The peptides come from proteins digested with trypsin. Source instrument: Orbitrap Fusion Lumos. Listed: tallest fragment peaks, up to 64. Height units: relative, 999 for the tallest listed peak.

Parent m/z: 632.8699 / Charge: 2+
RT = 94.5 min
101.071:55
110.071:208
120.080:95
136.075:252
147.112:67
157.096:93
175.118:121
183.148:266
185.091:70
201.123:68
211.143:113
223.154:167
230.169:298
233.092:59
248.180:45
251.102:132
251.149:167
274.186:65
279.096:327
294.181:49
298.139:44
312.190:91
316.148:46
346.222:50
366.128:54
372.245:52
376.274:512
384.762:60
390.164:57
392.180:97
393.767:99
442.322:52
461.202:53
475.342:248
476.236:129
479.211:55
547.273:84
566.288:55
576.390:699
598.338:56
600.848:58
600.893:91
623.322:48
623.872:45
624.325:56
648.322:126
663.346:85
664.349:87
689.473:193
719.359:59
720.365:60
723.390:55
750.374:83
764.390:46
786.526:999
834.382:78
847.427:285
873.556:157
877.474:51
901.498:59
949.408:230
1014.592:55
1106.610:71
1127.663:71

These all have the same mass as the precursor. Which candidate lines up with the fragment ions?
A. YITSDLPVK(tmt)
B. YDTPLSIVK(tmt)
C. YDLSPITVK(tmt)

C, that is, YDLSPITVK(tmt). A count of matched b and y ions gives 2 for A, 3 for B and 10 for C.

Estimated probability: 99%
Identified fragments: y1 at 376.274; y2 at 475.342; y3 at 576.390; y4 at 689.473; y5 at 786.526; y5^2 at 393.767; y6 at 873.556; b2 at 279.096; b3 at 392.180; b4 at 479.211; y5-H2O^2 at 384.762; b4-H2O at 461.202; a2 at 251.102; internal SP-CO at 157.096; internal PI-CO at 183.148; internal SP at 185.091; internal LS at 201.123; internal PI at 211.143; internal PIT-H2O at 294.181; internal DLS-H2O at 298.139; internal PIT at 312.190; internal DLS at 316.148; Imm-Y at 136.075; whole tag at 230.169